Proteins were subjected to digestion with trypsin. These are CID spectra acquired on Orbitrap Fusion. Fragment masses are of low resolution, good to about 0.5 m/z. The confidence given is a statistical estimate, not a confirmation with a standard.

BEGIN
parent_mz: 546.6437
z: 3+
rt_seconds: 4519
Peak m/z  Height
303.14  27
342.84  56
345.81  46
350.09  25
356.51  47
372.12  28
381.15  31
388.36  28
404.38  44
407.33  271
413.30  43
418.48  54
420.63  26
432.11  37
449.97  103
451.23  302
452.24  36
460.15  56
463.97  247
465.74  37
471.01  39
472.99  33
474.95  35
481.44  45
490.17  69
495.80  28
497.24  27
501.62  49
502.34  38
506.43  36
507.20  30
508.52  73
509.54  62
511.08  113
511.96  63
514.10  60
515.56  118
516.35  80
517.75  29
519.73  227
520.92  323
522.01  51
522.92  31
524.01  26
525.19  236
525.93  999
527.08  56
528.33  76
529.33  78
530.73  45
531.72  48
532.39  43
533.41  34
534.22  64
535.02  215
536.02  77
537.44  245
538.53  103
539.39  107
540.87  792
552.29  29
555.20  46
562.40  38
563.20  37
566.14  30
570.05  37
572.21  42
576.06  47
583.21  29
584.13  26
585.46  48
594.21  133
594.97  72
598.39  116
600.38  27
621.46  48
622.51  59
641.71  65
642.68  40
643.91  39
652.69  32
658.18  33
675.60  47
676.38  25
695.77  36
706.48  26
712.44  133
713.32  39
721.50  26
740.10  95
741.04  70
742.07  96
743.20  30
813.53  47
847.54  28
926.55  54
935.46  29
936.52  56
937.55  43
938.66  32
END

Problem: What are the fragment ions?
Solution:
451.23	y1+ +K(+304.21)
598.39	y2+ +M(+15.99)
712.44	y3+ +N
813.53	b4+
407.33	b4++
926.55	b5+ +I
463.97	b5++
520.92	b6++ +N
594.21	b7++ +M(+15.99)
537.44	b2-H2O+
540.87	prec-H2O+++
452.24	y1+ M+1
538.53	b2-H2O+ M+1
713.32	y3+ M+1

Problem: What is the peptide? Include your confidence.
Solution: (+304.21)-LHEEINM(+15.99)K(+304.21)
Chance of being right: 0.99

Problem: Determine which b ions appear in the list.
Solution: b4, b5, b6 and b7.

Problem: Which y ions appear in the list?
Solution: y1, y2 and y3.